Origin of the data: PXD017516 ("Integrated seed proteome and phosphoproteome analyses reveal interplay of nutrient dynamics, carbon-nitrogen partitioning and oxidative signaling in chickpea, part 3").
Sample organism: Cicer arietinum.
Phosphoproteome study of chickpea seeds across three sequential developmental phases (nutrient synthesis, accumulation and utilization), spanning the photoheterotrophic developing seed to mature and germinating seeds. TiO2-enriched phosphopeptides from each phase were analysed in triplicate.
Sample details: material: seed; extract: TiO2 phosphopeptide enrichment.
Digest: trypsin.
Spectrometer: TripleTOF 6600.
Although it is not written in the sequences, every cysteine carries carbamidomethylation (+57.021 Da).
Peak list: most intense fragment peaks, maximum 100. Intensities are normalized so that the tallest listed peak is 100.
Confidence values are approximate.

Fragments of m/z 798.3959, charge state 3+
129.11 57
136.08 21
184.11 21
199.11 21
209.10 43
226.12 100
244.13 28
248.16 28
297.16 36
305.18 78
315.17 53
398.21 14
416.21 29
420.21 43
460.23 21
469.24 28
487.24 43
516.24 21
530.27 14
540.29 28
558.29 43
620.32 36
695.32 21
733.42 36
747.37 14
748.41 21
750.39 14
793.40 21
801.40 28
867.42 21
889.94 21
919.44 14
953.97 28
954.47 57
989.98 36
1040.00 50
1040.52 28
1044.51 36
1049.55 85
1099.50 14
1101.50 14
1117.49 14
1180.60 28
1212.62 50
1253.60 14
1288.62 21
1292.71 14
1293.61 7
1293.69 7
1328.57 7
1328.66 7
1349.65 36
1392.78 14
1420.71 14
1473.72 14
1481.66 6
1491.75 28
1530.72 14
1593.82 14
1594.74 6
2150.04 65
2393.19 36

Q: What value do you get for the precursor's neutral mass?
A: First m/z − 1.00728, then × 3: 2392.166 Da.

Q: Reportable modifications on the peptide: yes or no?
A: No, none to report.

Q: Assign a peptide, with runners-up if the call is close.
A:
#1 DKATAAGWTAAHYSTQLTVDGTK | confident

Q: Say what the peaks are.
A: 248.16: y2, 305.18: y3, 420.21: y4, 620.32: y6, 733.42: y7, 1049.55: y10, 1212.62: y11, 1349.65: y12, 1420.71: y13, 1491.75: y14, 889.94: y16²⁺, 953.97: y18²⁺, 1040.00: y20²⁺, 2150.04: y21, 244.13: b2, 315.17: b3, 416.21: b4, 558.29: b6, 801.40: b8, 487.24: b10²⁺, 1044.51: b11, 1473.72: y14-H2O, 226.12: b2-H2O, 297.16: b3-H2O, 398.21: b4-H2O, 469.24: b5-H2O, 540.29: b6-H2O, 209.10: int AH, 136.08: imm. Y

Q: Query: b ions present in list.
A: b2, b3, b4, b6, b8, b10 and b11.